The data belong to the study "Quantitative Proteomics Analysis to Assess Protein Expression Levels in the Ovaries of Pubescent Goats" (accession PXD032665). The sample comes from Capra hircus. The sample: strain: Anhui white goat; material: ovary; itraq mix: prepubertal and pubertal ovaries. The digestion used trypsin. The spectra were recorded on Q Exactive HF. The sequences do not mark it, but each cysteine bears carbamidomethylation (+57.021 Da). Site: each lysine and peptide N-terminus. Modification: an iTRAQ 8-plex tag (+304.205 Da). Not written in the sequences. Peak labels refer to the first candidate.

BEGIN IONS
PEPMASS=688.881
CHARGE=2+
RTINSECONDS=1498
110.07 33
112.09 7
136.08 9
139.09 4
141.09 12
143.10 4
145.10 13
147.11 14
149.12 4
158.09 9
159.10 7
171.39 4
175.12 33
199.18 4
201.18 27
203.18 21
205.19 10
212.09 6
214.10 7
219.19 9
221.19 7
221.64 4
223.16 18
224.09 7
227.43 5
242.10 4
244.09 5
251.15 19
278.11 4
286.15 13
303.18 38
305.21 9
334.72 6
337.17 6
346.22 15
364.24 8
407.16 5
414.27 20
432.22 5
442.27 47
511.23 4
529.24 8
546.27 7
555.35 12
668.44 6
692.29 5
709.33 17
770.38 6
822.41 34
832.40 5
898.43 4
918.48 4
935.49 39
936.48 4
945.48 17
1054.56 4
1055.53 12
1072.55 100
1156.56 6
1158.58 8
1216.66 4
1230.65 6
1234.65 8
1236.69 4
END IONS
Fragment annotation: 175.12 is y1 +R | 303.18 is y2 +Q | 432.22 is y3 +E | 546.27 is y4 +N | 709.33 is y5 +Y | 822.41 is y6 +L | 935.49 is y7 +I | 442.27 is b1 +H | 555.35 is b2 +I | 668.44 is b3 +L | 158.09 is y1-17 | 286.15 is y2-17 | 529.24 is y4-17 | 692.29 is y5-17 | 918.48 is y7-17 | 414.27 is a1 | 244.09 is int. NE | 278.11 is int. YN | 407.16 is int. YNE | 110.07 is H immonium | 112.09 is R-17 immonium | 136.08 is Y immonium
Best match: HILYNEQR
Estimated probability: 99%
PTMs: only the fixed ones
Calculated mass: 1375.7515 Da
Matched intensity: 45%
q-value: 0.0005
Order not fixed by the main ion series: none